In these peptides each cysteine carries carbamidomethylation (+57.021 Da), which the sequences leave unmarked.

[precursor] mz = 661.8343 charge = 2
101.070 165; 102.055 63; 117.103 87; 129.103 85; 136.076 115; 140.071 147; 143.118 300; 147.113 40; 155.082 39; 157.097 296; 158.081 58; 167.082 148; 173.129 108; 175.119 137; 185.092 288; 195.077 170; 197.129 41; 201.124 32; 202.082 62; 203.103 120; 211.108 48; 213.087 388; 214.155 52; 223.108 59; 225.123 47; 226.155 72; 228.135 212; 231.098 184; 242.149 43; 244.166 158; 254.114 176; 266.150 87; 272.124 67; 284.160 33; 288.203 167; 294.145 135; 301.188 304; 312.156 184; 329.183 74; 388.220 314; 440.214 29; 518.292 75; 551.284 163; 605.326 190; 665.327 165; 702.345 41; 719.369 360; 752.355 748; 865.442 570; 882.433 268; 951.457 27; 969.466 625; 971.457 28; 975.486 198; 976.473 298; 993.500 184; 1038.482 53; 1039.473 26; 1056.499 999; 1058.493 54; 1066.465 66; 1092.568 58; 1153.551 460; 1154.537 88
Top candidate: ETVQLSNYSGPK (0.99)
Modifications: none; Chemical formula: C57H91N15O21; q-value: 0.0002; From protein: Modulator of DNA gyrase (TPE_2008, S5ZPD5); Protein positions: 408-419; Neutral mass: 1321.654 Da
Interpreted peaks:
147.113  y1
244.166  y2
301.188  y3
388.220  y4
551.284  y5
665.327  y6
752.355  y7
865.442  y8
993.500  y9
1092.568  y10
231.098  b2
129.103  y1-H2O
226.155  y2-H2O
284.160  y3-NH3
975.486  y9-H2O
976.473  y9-NH3
213.087  b2-H2O
312.156  b3-H2O
440.214  b4-H2O
102.055  a1
203.103  a2
329.183  int(TVQ)
101.070  Q immonium
136.076  Y immonium
Likely interfering peptide: GLPSSYNSTEIR/2 at m/z 662.33, with y1 175.119, y2 288.203, y4 518.292, y5 605.326, y6 719.369, y7 882.433, y8 969.466, y9 1056.499, y10 1153.551

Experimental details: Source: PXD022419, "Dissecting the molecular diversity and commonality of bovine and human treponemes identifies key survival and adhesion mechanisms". Conditions of this sample: organism: Treponema pedis; material: cell pellet. For digestion, trypsin was used. The peptides were measured on Q Exactive.